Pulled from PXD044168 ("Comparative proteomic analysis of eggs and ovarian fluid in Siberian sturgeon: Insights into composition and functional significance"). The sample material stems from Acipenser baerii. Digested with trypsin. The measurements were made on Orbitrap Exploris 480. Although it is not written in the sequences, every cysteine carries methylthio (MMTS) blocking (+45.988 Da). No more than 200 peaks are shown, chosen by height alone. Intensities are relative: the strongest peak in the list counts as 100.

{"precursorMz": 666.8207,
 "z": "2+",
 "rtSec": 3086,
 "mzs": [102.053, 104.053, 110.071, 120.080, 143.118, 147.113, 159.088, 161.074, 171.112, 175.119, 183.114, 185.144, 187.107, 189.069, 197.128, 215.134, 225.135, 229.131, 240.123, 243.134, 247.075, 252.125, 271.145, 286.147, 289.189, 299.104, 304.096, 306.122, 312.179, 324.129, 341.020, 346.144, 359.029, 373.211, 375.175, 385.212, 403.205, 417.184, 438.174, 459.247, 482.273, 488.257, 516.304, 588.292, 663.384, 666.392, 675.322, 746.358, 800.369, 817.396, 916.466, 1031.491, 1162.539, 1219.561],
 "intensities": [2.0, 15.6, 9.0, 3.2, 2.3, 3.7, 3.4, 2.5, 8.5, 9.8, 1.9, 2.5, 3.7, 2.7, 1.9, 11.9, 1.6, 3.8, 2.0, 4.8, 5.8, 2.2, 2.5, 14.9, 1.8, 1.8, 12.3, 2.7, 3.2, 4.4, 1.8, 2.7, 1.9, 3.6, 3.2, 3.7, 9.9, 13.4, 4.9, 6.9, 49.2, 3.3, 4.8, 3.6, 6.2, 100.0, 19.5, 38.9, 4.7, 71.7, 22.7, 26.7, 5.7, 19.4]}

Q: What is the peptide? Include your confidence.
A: IGMDVAASEFHR
Confidence in the match: 0.99

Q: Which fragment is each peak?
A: {"104.053": "M immonium", "110.071": "H immonium", "120.080": "F immonium", "143.118": "a2", "161.074": "internal GM-CO", "171.112": "b2", "175.119": "y1", "189.069": "internal GM", "247.075": "internal MD", "304.096": "internal GMD", "312.179": "y2", "346.144": "internal MDV", "417.184": "b4", "459.247": "y3", "588.292": "y4", "675.322": "y5", "746.358": "y6", "800.369": "y7-NH3", "817.396": "y7", "916.466": "y8", "1031.491": "y9", "1162.539": "y10", "1219.561": "y11"}